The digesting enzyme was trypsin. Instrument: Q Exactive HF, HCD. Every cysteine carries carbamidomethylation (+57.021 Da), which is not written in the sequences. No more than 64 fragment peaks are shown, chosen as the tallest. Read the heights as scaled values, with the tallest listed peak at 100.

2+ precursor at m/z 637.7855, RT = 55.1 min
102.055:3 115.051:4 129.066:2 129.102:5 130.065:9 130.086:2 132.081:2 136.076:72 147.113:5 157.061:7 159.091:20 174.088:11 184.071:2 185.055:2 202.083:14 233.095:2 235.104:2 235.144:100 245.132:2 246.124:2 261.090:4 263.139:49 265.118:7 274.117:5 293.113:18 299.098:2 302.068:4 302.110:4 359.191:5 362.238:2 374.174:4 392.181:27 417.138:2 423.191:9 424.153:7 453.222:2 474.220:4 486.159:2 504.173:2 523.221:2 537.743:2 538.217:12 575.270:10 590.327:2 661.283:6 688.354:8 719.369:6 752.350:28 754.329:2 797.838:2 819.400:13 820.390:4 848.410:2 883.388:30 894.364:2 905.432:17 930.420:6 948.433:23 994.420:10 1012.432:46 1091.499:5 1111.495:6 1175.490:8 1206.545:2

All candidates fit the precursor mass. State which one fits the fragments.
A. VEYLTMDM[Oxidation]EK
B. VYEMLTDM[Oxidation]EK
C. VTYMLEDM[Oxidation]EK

Option B, VYEMLTDM[Oxidation]EK. Matched b and y fragment ions: 6 for A, 10 for B and 4 for C.

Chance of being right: 99%
Annotation: y1 = 147.113; y3 = 423.191; y4 = 538.217; y6 = 752.350; y7 = 883.388; y8 = 1012.432; y9 = 1175.490; b2 = 263.139; b3 = 392.181; b4 = 523.221; y1-H2O = 129.102; y1-NH3 = 130.086; y3-CH4SO = 359.191; y4-CH4SO = 474.220; y5-CH4SO = 575.270; y6-CH4SO = 688.354; y8-CH4SO = 948.433; y8-H2O = 994.420; y9-CH4SO = 1111.495; b3-H2O = 374.174; a2 = 235.144; int. EM-CO = 233.095; int. ML = 245.132; int. EM = 261.090; int. YE-CO = 265.118; int. YE = 293.113; int. YEM = 424.153; imm E = 102.055; imm Y = 136.076
Likely co-fragmented peptide: NSNSWDDWGEENNSKK [z=3] - b2 = 202.083; y3 = 362.238; y5 = 590.327; y6 = 719.369; y7 = 848.410; y8 = 905.432; y10 = 1206.545